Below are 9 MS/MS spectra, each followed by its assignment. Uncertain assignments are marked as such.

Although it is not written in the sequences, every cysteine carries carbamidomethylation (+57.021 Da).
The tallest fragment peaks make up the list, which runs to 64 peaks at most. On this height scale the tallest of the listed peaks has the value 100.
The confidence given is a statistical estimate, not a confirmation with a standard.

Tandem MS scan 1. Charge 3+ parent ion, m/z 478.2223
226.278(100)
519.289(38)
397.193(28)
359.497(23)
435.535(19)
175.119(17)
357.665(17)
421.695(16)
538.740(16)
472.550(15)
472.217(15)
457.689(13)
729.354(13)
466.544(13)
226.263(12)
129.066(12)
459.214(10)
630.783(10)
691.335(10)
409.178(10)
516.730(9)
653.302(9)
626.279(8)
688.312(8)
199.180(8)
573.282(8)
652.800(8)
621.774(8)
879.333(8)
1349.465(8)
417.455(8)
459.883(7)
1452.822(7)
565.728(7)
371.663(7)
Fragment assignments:
y1: 175.119
y5: 519.289
y7: 691.335
y12++: 652.800
y12+++: 435.535
y13++: 688.312
y13+++: 459.214
b2: 129.066
b7++: 371.663
b9++: 457.689
precursor-H2O+++: 472.217
precursor-NH3+++: 472.550
y12++ 13C: 653.302
Candidates: {"GADLPIHGDGTSVR + a calcium ion in place of two protons (+37.947 Da) (site open)": 0.40}

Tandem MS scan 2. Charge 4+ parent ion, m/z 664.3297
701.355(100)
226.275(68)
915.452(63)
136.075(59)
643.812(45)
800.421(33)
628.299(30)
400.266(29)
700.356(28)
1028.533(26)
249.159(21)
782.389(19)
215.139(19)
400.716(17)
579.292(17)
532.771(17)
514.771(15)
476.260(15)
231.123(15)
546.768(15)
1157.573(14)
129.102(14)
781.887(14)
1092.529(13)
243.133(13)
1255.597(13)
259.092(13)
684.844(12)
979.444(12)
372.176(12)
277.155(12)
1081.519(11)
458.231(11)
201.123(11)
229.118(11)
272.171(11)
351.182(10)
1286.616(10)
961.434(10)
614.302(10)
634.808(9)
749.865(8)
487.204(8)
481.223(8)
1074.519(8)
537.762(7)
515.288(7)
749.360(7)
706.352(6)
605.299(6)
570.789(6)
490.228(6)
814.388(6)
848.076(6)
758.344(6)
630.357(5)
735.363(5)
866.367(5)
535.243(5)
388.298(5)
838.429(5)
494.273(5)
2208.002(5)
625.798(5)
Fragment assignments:
y2: 272.171
y3: 400.266
y4: 515.288
y6: 701.355
y6++: 351.182
y7: 800.421
y7++: 400.716
y8: 915.452
y8++: 458.231
y9: 1028.533
y9++: 514.771
y10: 1157.573
y10++: 579.292
y11: 1286.616
y11++: 643.812
y12++: 700.356
y13++: 781.887
y14++: 838.429
b2: 229.118
b4: 494.273
b6: 706.352
b9: 979.444
b9++: 490.228
b10: 1092.529
b10++: 546.768
b11: 1255.597
b11++: 628.299
b12++: 684.844
b13++: 749.360
y11-H2O++: 634.808
b4-H2O: 476.260
b9-H2O: 961.434
b9-H2O++: 481.223
b10-H2O: 1074.519
b10-H2O++: 537.762
a2: 201.123
internal LE-CO: 215.139
internal LE: 243.133
internal LY-CO: 249.159
internal EE: 259.092
internal LY: 277.155
internal LEE: 372.176
internal EEID: 487.204
internal YLEE: 535.243
imm. Y: 136.075
b13++ 13C: 749.865
y13++ 13C: 782.389
Candidates: {"IDKHPN[Deamidated]ADSLYLEEIDVGEDKPR": 0.95}

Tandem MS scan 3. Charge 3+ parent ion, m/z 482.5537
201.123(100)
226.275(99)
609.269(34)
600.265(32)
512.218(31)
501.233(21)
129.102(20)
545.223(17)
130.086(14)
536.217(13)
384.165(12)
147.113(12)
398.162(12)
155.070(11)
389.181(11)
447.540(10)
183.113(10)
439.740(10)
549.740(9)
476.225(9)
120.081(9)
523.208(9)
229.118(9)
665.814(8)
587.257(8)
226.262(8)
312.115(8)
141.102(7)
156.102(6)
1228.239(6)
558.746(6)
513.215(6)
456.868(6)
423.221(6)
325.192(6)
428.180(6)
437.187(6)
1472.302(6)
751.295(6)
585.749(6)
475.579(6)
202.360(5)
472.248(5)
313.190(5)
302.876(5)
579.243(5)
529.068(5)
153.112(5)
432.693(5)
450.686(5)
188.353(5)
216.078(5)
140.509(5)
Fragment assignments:
y1: 147.113
y3: 423.221
y8++: 501.233
y9++: 558.746
y10++: 609.269
y11++: 665.814
b2: 229.118
y1-H2O: 129.102
y1-NH3: 130.086
y9-H2O++: 549.740
y10-H2O++: 600.265
a2: 201.123
imm. F: 120.081
Candidates: {"DLTDAQILDFEK and a calcium ion in place of two protons (+37.947 Da), position not fixed by the fragments": 0.90}

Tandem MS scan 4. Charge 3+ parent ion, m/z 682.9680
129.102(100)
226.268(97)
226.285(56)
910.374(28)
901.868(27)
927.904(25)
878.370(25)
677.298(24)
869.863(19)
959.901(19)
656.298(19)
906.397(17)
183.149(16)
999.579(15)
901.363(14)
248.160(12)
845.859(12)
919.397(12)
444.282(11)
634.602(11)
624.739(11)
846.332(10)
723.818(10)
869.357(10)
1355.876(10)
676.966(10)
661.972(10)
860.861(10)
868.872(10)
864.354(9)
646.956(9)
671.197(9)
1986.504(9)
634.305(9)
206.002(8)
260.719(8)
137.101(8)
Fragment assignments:
y2: 248.160
y4: 444.282
y12++: 723.818
y14++: 845.859
y15++: 910.374
y16++: 959.901
y1-H2O: 129.102
y15-CH4SO++: 878.370
y15-H2O++: 901.363
y15-NH3++: 901.868
y16-CH4SO++: 927.904
precursor-H2O+++: 676.966
precursor-NH3+++: 677.298
Candidates: {"KVEEDDNFM[Oxidation]DLVNPVTK, carrying a calcium ion in place of two protons (+37.947 Da) at an undetermined site": 0.40}

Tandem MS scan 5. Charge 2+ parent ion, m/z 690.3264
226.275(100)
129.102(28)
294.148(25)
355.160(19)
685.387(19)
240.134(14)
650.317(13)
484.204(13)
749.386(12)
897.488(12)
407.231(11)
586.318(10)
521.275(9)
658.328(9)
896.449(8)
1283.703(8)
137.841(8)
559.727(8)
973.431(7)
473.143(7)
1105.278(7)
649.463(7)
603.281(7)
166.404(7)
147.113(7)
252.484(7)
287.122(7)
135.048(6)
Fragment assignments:
y1: 147.113
y2: 294.148
y3: 407.231
y4: 521.275
y5: 650.317
y6: 749.386
y7: 896.449
b2: 240.134
b3: 355.160
b4: 484.204
b8: 973.431
y1-H2O: 129.102
y5-CH4SO: 586.318
y6-CH4SO: 685.387
precursor-CH4SO++: 658.328
Candidates: {"[Glu->pyro-Glu]-EKDEFVENIM[Oxidation]K": 0.70}

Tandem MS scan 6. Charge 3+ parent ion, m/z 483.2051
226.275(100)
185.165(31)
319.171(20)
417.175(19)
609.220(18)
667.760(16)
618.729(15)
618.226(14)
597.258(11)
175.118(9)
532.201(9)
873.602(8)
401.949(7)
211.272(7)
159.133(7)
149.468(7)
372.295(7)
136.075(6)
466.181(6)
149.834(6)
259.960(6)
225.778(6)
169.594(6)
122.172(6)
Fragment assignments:
y1: 175.118
y3: 319.171
y7++: 417.175
y9++: 532.201
y11++: 618.226
y12++: 667.760
y11-H2O++: 609.220
a2: 185.165
imm. Y: 136.075
y11++ 13C: 618.729
Candidates: {"LVGDDDVVYDSGR with a calcium ion in place of two protons (+37.947 Da); the site is not settled": 0.90}

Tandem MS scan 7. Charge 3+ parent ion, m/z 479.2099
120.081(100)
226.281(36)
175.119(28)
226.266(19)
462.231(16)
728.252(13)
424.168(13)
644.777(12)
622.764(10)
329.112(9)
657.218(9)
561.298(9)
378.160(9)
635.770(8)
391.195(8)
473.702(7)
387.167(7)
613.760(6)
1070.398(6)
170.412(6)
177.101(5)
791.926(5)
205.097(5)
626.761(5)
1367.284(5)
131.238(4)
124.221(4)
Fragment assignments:
y1: 175.119
y3: 391.195
y4: 462.231
y5: 561.298
y12++: 644.777
b2: 205.097
b6: 657.218
b7: 728.252
y12-H2O++: 635.770
a2: 177.101
imm. F: 120.081
Candidates: {"FGAVEDAFVATDR, carrying a calcium ion in place of two protons (+37.947 Da) at an undetermined site": 0.90}

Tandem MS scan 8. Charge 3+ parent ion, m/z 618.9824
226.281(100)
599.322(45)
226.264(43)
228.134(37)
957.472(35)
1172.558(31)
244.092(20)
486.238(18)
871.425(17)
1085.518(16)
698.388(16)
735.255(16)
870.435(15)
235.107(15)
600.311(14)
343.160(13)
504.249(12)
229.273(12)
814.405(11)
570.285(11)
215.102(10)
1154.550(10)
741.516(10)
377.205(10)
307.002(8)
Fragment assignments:
y4: 486.238
y5: 599.322
y6: 698.388
y8: 870.435
y9: 957.472
y11: 1085.518
y12: 1172.558
y16++: 814.405
b2: 228.134
b5: 570.285
y4-NH3++: 235.107
y12-H2O: 1154.550
internal VD: 215.102
internal DQ: 244.092
internal QVD: 343.160
Candidates: {"VQVDQLSGASGDVLNNT[Dehydrated]R": 0.80}

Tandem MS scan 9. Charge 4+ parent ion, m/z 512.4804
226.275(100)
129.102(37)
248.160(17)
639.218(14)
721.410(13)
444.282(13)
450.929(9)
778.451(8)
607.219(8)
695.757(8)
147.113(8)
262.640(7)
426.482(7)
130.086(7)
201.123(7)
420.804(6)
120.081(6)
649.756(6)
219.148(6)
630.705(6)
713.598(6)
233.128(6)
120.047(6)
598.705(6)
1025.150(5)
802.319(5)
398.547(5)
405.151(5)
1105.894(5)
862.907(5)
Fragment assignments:
y1: 147.113
y2: 248.160
y4: 444.282
b11++: 695.757
b13++: 802.319
y1-H2O: 129.102
y1-NH3: 130.086
b10-NH3++: 630.705
imm. F: 120.081
Candidates: {"KVEEDDNFM[Oxidation]DLVNPVTK with a calcium ion in place of two protons (+37.947 Da) (unlocalised)": 0.40}

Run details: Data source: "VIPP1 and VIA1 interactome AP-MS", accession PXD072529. The study covers Synechocystis sp. PCC 6803 and Chlamydomonas reinhardtii. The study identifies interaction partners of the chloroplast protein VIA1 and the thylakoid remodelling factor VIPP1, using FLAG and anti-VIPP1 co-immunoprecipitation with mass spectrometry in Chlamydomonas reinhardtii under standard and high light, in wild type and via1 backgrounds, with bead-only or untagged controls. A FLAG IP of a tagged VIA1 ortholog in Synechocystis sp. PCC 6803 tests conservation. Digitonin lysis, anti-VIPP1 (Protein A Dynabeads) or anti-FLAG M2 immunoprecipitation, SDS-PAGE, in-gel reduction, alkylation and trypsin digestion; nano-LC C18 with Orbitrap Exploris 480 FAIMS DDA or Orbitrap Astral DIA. Recorded for this sample: extract: co-immunoprecipitation eluate, in-gel trypsin digest. Protease used: trypsin. Tandem mass spectra were obtained by HCD.